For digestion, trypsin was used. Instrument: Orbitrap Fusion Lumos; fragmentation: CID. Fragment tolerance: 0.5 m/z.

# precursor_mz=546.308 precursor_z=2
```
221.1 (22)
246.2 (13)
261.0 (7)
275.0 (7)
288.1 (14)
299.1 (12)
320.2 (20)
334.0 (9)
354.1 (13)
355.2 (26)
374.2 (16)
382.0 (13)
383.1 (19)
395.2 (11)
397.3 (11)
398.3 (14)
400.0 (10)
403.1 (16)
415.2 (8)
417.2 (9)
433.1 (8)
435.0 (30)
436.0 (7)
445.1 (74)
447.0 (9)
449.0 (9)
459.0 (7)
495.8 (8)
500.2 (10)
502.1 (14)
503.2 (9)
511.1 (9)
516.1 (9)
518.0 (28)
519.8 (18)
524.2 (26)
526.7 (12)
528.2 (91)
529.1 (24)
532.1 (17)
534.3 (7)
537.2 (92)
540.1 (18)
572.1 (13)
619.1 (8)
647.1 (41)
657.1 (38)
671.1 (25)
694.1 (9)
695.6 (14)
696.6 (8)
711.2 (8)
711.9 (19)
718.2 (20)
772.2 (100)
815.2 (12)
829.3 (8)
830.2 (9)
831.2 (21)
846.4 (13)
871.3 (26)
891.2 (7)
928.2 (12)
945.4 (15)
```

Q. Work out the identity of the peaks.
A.
246.2	y2
374.2	y3
445.1	y4
657.1	y6
772.2	y7
871.3	y8
221.1	b2
320.2	b3
435.0	b4
647.1	b6
718.2	b7
846.4	b8
945.4	b9
829.3	b8-NH3
619.1	a6
537.2	parent-H2O(2+)
436.0	b4+i

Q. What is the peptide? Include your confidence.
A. YGVDLVAQVK - 0.99